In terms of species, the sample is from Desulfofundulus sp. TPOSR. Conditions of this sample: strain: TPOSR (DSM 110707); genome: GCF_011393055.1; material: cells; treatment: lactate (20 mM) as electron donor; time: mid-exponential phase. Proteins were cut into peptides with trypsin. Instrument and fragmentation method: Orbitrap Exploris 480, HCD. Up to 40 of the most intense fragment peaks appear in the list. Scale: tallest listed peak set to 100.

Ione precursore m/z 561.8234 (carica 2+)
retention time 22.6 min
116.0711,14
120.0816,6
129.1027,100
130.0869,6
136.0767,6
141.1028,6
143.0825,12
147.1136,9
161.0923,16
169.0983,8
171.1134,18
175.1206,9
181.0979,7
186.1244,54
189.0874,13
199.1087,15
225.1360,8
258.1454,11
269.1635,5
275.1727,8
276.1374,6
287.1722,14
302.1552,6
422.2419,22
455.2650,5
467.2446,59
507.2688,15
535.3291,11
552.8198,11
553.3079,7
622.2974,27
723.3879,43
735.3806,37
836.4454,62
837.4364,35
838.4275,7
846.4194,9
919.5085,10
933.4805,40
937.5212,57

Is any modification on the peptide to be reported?
No, none to report.

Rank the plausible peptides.
GKTLGMIFQK - very strong, 99%

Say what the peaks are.
147.1136  y1
275.1727  y2
422.2419  y3
535.3291  y4
723.3879  y6
937.5212  y8
186.1244  b2
287.1722  b3
129.1027  y1-H2O
130.0869  y1-NH3
258.1454  y2-NH3
919.5085  y8-H2O
169.0983  b2-NH3
269.1635  b3-H2O
552.8198  precursor-H2O++
553.3079  precursor-NH3++
302.1552  internal LGM
120.0816  imm F

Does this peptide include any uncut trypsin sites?
Cleavage was missed after K2, for a total of 1.

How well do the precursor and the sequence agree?
Against the calculated m/z of 561.8206, the error is +4.9 ppm.

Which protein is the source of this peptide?
Ornithine carbamoyltransferase (argF, A0A6N7IMA3, Desulfofundulus thermobenzoicus), residues 49 to 58; number of other genes with the same peptide: 1.

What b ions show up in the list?
b2 and b3.